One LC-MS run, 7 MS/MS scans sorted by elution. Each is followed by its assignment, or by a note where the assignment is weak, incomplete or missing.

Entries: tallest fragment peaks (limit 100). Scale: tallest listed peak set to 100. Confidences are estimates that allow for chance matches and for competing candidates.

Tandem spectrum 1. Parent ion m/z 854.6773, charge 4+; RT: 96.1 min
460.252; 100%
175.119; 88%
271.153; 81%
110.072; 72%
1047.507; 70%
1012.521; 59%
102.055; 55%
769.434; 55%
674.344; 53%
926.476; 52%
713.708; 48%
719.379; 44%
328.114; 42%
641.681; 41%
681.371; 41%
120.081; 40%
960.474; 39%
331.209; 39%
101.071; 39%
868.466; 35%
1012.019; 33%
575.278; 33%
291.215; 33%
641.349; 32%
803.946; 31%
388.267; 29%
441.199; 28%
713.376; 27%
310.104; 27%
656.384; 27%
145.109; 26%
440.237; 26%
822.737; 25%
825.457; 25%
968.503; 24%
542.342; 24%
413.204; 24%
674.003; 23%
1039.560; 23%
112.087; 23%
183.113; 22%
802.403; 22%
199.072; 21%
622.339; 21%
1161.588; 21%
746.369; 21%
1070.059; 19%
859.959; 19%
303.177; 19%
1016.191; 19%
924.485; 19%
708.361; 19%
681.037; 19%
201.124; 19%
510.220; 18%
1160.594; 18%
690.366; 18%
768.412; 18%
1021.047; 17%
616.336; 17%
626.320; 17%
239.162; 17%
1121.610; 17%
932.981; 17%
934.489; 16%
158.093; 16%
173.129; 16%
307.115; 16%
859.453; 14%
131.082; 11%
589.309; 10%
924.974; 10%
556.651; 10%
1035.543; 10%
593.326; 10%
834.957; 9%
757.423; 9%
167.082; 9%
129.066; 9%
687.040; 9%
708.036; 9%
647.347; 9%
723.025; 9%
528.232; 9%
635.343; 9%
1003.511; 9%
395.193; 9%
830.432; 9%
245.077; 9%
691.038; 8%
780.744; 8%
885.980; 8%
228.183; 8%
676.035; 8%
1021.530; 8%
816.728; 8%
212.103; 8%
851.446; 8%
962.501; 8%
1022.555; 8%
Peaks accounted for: y1+ +R at 175.12, y3+ +GV at 331.21, y4+ +E at 460.25, y5+ +D at 575.28, y6+ +V at 674.34, y7+ +Q at 802.40, y9+ +GT at 960.47, y10+ +S at 1047.51, y11+ +L at 1160.59, y28+++ at 1016.19, b15+++ at 626.32, y1-NH3+ at 158.09, b2-H3PO4+ at 271.15, b8-H3PO4+ at 934.49, b13-H3PO4++ at 757.42, b18-H3PO4++ at 1035.54, Imm-Q at 101.07, Imm-E at 102.06, Imm-H at 110.07, Imm-R-NH3 at 112.09, Imm-F at 120.08, intact tag at 145.11, y11+ isotope at 1161.59
Match: (itraq4)-GS(ph)PTRPN(deam)PPVRNLHQSGFSLSGTQVDEGVR via the M+1 peak - low; alternatively (itraq4)-GS(ph)PTRPNPPVRNLHQSGFSLSGTQVDEGVR via the M+2 peak - very low; alternatively (itraq4)-GS(ph)PTRPNPPVRN(deam)LHQSGFSLSGTQVDEGVR via the M+1 peak - very low
Deamidation and a 13C precursor both add about 1 Da.
From protein: Dihydropyrimidinase-related protein 3 (Dpysl3, Q62188)
Position in protein: 521-550
Taxon: Mus musculus

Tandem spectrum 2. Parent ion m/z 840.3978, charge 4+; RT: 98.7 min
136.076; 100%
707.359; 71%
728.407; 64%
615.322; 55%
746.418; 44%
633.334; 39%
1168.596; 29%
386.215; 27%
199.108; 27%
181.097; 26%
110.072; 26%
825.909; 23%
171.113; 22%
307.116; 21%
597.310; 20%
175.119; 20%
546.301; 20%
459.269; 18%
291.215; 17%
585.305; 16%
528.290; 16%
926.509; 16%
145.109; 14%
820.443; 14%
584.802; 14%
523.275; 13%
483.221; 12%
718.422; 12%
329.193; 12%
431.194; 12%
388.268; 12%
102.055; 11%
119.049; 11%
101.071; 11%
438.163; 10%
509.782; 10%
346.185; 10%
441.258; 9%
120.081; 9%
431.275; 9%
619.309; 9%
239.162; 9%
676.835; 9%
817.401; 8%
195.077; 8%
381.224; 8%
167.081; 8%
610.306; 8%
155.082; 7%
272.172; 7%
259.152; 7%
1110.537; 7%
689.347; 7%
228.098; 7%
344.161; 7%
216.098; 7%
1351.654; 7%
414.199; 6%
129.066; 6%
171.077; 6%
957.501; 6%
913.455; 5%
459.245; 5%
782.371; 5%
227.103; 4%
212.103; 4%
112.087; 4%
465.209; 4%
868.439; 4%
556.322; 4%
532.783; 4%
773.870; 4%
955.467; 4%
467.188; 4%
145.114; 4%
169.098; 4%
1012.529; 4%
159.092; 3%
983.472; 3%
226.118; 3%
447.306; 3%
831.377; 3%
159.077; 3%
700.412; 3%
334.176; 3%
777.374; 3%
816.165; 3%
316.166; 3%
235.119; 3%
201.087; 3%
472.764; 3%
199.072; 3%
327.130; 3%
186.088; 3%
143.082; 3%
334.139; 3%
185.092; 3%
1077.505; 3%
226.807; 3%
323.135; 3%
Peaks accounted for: y1+ +R at 175.12, y3+ +PG at 329.19, y4+ +G at 386.22, y5+ +H at 523.28, y6+ +S at 610.31, y7+ +P at 707.36, y8+ +L at 820.44, y9+ +H at 957.50, y12+ +PGG at 1168.60, y12++ at 584.80, b1+ +(itraq4)-N at 259.15, b2+ +S at 346.19, b3+ +L at 459.27, b4+ +S at 546.30, b5+ +S at 633.33, b6+ +L at 746.42, y7-H2O+ at 689.35, y13-H3PO4++ at 619.31, y14-H3PO4+ at 1351.65, y17-H3PO4++ at 825.91, b3-H2O+ at 441.26, b4-H2O+ at 528.29, b5-H2O+ at 615.32, b6-H2O+ at 728.41, b8-H2O+ at 926.51, a3+ at 431.28, a6+ at 718.42, GA-CO internal at 101.07, GA internal at 129.07, PG internal at 155.08, TG internal at 159.08, PS-H2O internal at 167.08, PT-CO internal at 171.11, PT-H2O internal at 181.10, PS internal at 185.09, GGA internal at 186.09, PT internal at 199.11, AE internal at 201.09, PGG internal at 212.10, TN internal at 216.10, EP internal at 227.10, PTTN internal at 414.20, Imm-E at 102.06, Imm-H at 110.07, Imm-R-NH3 at 112.09, Imm-Y at 136.08, intact tag at 145.11, y12++ isotope at 585.31
Match: (itraq4)-NSLSSLPTYSTGGAEPTTNS(ph)PGGHLPSHGPGR via the M+1 peak - very high
Molecular formula: C136[13C]3H218N42[15N]O52P
From protein: Leucine zipper putative tumor suppressor 2 (Lzts2, Q91YU6)
Position in protein: 223-254
Taxon: Mus musculus

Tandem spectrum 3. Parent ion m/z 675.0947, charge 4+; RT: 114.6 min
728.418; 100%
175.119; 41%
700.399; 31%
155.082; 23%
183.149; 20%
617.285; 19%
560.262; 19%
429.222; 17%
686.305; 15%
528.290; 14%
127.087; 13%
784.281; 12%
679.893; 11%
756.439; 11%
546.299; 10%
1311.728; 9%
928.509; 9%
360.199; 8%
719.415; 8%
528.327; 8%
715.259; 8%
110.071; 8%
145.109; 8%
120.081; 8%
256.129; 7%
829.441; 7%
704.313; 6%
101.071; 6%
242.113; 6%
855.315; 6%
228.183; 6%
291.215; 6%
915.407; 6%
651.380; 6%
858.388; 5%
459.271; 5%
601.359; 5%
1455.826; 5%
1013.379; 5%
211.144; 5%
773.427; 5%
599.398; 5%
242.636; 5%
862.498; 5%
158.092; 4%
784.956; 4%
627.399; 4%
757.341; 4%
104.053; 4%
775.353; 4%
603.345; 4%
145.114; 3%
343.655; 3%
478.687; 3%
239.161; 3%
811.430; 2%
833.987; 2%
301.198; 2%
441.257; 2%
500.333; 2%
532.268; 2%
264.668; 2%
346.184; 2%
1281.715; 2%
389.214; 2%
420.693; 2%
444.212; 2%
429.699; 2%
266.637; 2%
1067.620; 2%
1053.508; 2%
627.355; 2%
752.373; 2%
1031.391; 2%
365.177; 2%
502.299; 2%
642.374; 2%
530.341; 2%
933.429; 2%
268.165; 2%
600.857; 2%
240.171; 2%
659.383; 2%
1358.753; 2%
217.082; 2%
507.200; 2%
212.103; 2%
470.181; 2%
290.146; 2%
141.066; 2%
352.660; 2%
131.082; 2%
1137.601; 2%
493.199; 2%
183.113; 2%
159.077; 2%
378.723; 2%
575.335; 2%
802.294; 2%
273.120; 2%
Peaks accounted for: y1+ +R at 175.12, y2+ +D at 290.15, y3+ +V at 389.21, y4+ +L at 502.30, y5+ +T at 603.35, y6+ +P at 700.40, y7+ +E at 829.44, y8+ +V at 928.51, y9++ +K(itraq4) at 600.86, y10++ +T at 651.38, y11++ +G at 679.89, y12+ +P at 1455.83, y12++ at 728.42, y13++ +L at 784.96, b2+ +(itraq4)-TN at 360.20, b5+ +S(ph)MG at 715.26, b6+ +S at 802.29, b9+ +ATG at 1031.39, y1-NH3+ at 158.09, y2-NH3+ at 273.12, y7-H2O+ at 811.43, y10-H2O++ at 642.37, y12-H2O++ at 719.42, b3-H3PO4+ at 429.22, b4-H3PO4+ at 560.26, b5-H3PO4+ at 617.29, b6-H3PO4+ at 704.31, b6-H2O+ at 784.28, b7-H3PO4+ at 775.35, b7-H2O+ at 855.32, b9-H3PO4+ at 933.43, b9-H2O+ at 1013.38, GP-CO internal at 127.09, SA-CO internal at 131.08, SA-H2O internal at 141.07, GP internal at 155.08, SA internal at 159.08, PL-CO internal at 183.15, PL internal at 211.14, TGP internal at 256.13, GPL internal at 268.17, PGTK(itraq4) internal at 528.33, GTK(itraq4)V internal at 530.34, PGTK(itraq4)VE internal at 756.44, Imm-M at 104.05, intact tag at 145.11, y9++ isotope at 601.36
Match: (itraq4)-TNS(ph)MGSATGPLPGTK(itraq4)VEPTLVDR via the M+1 peak - very high
Molecular formula: C106[13C]6H191N30[15N]2O40PS

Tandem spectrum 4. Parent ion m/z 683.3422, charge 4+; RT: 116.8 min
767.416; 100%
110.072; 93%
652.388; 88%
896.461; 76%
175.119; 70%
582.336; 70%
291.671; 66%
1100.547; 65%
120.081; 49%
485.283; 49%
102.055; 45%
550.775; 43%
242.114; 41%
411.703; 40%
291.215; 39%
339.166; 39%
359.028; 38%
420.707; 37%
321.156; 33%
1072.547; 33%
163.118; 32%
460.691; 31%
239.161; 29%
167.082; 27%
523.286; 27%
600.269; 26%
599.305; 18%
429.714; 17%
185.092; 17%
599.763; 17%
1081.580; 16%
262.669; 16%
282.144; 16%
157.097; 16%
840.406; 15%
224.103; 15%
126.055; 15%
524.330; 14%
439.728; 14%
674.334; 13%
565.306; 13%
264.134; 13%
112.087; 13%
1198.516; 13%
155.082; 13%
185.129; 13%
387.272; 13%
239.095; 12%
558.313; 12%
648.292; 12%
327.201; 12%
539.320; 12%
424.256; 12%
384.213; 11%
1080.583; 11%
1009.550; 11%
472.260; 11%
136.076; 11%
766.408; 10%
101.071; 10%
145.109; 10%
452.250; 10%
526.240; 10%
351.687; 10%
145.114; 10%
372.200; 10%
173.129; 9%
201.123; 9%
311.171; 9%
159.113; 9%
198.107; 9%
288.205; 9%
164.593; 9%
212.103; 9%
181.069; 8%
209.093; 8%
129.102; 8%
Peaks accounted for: y1+ +R at 175.12, y2+ +L at 288.21, y3+ +V at 387.27, y4+ +H at 524.33, y4++ at 262.67, y6+ +GA at 652.39, y7+ +D at 767.42, y7++ at 384.21, y8+ +E at 896.46, y9+ +L at 1009.55, y10+ +A at 1080.58, y15++ at 766.41, b3+ +(itraq4)-RQE at 558.31, b5++ +SG at 351.69, b9+ at 1198.52, b9++ at 599.76, b10++ +P at 648.29, y8-H2O++ at 439.73, b7-H3PO4++ at 429.71, b8-H2O++ at 526.24, b9-H3PO4+ at 1100.55, b9-H3PO4++ at 550.78, b10-H3PO4++ at 599.31, PSG-H2O internal at 224.10, PSG internal at 242.11, PPS-H2O internal at 264.13, PPS internal at 282.14, PPSG internal at 339.17, PPSGL internal at 452.25, PPSGLA internal at 523.29, PSGLAL internal at 539.32, Imm-Q at 101.07, Imm-E at 102.06, Imm-H at 110.07, Imm-R-NH3 at 112.09, intact tag at 145.11, b9++ isotope at 600.27, y10+ isotope at 1081.58
Match: (itraq4)-RQESGS(ph)SLEPPSGLALEDGAHVLR via the M+1 peak - low; alternatively (itraq4)-RQESGSS(ph)LEPPSGLALEDGAHVLR via the M+1 peak - very low; alternatively (itraq4)-RQES(ph)GSSLEPPSGLALEDGAHVLR via the M+1 peak - very low
These differ only in where the modification sits.
From protein: Trafficking protein particle complex subunit 10 (Trappc10, Q3TLI0)
Position in protein: 704-727
Taxon: Mus musculus

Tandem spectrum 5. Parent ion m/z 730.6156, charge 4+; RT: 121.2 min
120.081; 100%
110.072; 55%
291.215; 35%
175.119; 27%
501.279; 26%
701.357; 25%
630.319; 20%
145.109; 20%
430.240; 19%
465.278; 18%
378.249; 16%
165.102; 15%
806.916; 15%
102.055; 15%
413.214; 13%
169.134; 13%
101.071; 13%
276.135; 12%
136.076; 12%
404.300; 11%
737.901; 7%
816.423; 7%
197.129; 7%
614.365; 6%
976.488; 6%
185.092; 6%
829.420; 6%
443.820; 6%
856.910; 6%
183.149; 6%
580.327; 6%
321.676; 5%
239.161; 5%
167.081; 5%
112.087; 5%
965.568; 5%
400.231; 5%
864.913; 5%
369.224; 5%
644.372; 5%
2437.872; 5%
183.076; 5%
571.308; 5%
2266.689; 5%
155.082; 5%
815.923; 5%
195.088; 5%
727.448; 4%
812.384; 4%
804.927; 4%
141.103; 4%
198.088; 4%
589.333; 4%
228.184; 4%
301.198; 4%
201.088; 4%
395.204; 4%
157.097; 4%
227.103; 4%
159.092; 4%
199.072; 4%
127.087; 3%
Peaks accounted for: y1+ +R at 175.12, y4+ +PSA at 430.24, y5+ +A at 501.28, y6+ +E at 630.32, y7+ +A at 701.36, y8+ +Q at 829.42, y9+ +F at 976.49, y4-NH3+ at 413.21, y8-NH3+ at 812.38, b4-H3PO4+ at 571.31, b5-H3PO4++ at 321.68, b8-H3PO4+ at 965.57, b10-H3PO4++ at 580.33, b13-H3PO4++ at 737.90, b15-H2O++ at 864.91, SP-CO internal at 157.10, SP-H2O internal at 167.08, PV-CO internal at 169.13, AE-H2O internal at 183.08, SP internal at 185.09, HG internal at 195.09, PV internal at 197.13, AE internal at 201.09, FQ internal at 276.14, HGLS internal at 395.20, Imm-Q at 101.07, Imm-E at 102.06, Imm-H at 110.07, Imm-R-NH3 at 112.09, Imm-F at 120.08, intact tag at 145.11
Match: (itraq4)-RSNS(ph)APLIHGLSDSSPVFQAEAPSAR via the M+1 peak - low; alternatively (itraq4)-RS(ph)NSAPLIHGLSDSSPVFQAEAPSAR via the M+1 peak - very low
These differ only in where the modification sits.
From protein: P2R1A-PPP2R2A-interacting phosphatase regulator 1 (Pabir1, Q9DB52)
Position in protein: 31-56
Taxon: Mus musculus

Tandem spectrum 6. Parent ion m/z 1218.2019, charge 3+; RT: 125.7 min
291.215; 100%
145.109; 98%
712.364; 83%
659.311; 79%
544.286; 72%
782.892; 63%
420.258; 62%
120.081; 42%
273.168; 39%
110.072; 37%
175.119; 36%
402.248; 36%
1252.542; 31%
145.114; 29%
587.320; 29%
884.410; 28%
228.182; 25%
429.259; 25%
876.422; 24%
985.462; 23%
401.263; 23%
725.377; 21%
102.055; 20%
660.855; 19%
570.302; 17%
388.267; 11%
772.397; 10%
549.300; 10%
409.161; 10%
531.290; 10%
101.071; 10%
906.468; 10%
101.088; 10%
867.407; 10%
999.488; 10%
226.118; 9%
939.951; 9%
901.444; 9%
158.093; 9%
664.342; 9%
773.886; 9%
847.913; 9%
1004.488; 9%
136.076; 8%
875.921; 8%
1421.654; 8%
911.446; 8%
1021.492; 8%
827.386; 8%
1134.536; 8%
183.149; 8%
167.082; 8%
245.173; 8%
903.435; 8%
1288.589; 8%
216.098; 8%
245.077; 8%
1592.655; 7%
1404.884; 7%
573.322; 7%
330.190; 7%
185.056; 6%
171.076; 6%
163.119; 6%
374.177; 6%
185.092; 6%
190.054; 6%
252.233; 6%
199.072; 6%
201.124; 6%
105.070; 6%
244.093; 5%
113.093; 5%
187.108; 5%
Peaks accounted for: y1+ +K(itraq4) at 291.22, y2+ +E at 420.26, y3+ +E at 549.30, y4+ +Y at 712.36, y5+ +D at 827.39, y6+ +G at 884.41, y7+ +T at 985.46, b1+ +(itraq4)-Q at 273.17, b2+ +G at 330.19, b3+ +V at 429.26, b4+ +D at 544.29, b5+ +D at 659.31, b6+ +I at 772.40, b7+ +E at 901.44, b8++ +K(itraq4) at 587.32, b9++ +F at 660.86, b10++ +E at 725.38, b11++ +D at 782.89, b13++ +EG at 875.92, b14++ +A at 911.45, b15++ +G at 939.95, y2-H2O+ at 402.25, y3-H2O+ at 531.29, b11-H2O++ at 773.89, b13-NH3++ at 867.41, b16-H2O++ at 1004.49, a1+ at 245.17, a3+ at 401.26, ED internal at 245.08, K(itraq4)FED internal at 664.34, Imm-Q at 101.07, Imm-E at 102.06, Imm-F at 120.08, Imm-Y at 136.08, intact tag at 145.11, b13++ isotope at 876.42
Match: (itraq4)-QGVDDIEK(itraq4)FEDEGAGFEESS(ph)ETGDYEEK(itraq4) via the M+1 peak - low; alternatively (itraq4)-QGVDDIEK(itraq4)FEDEGAGFEES(ph)SETGDYEEK(itraq4) via the M+1 peak - low
These differ only in where the modification sits.
From protein: Microtubule-associated protein 1B (Map1b, P14873)
Position in protein: 915-942
Taxon: Mus musculus

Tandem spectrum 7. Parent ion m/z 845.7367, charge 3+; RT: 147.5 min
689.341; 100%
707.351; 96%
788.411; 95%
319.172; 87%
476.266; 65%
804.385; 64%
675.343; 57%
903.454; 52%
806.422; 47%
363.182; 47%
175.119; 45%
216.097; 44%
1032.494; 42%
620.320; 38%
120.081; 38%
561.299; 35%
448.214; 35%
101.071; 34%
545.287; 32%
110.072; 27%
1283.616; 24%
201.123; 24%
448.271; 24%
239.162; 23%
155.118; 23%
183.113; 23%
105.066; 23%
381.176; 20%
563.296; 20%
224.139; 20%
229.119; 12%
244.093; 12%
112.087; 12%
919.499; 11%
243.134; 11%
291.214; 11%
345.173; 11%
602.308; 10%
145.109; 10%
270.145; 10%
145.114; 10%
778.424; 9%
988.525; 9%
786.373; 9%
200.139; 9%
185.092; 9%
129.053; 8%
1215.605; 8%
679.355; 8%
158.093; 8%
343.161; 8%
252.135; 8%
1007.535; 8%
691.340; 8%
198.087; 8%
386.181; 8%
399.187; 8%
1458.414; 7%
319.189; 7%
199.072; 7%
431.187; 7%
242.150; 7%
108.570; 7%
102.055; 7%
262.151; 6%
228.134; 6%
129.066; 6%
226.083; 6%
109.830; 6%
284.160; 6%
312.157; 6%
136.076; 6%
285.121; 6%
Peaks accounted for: y1+ +R at 175.12, y2+ +S at 262.15, y3+ +G at 319.17, y4+ +E at 448.21, y5+ +L at 561.30, y6+ +N at 675.34, y7+ +E at 804.39, y8+ +V at 903.45, y9+ +E at 1032.49, b2+ +(itraq4)-SM at 363.18, b3+ +L at 476.27, b4+ +S at 563.30, b5+ +G at 620.32, b6+ +S at 707.35, b7+ +V at 806.42, b8+ +L at 919.50, y1-NH3+ at 158.09, y4-NH3+ at 431.19, y4-NH3++ at 216.10, y7-H2O+ at 786.37, b2-H2O+ at 345.17, b4-H2O+ at 545.29, b5-H2O+ at 602.31, b6-H2O+ at 689.34, b7-H2O+ at 788.41, b9-H2O+ at 988.53, a3+ at 448.27, a6+ at 679.36, a7+ at 778.42, LS-H2O internal at 183.11, NL-CO internal at 200.14, LS internal at 201.12, EN-H2O internal at 226.08, NL internal at 228.13, EV internal at 229.12, LE internal at 243.13, EN internal at 244.09, VEN internal at 343.16, Imm-Q at 101.07, Imm-E at 102.06, Imm-R-NH3 at 112.09, intact tag at 145.11
Match: (itraq4)-SMLSGSVLSQSS(ph)LEVENLEGSR via the M+2 peak - low; alternatively (itraq4)-SMLSGSVLS(ph)QSSLEVENLEGSR via the M+2 peak - very low; alternatively (itraq4)-SMLSGSVLSQS(ph)SLEVENLEGSR via the M+2 peak - very low; alternatively (itraq4)-SMLSGSVLS(ph)Q(deam)SSLEVENLEGSR via the M+1 peak - very low
From protein: 1-phosphatidylinositol 4,5-bisphosphate phosphodiesterase eta-1 (Plch1, Q4KWH5)
Position in protein: 1118-1139
Taxon: Mus musculus

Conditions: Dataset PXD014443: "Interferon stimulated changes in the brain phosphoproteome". The sample originates from Mus musculus. Sample details: material: primary astrocytes; extract: singly phosphorylated peptides; fraction: 2. Digestion protease: trypsin. Source instrument: Q Exactive.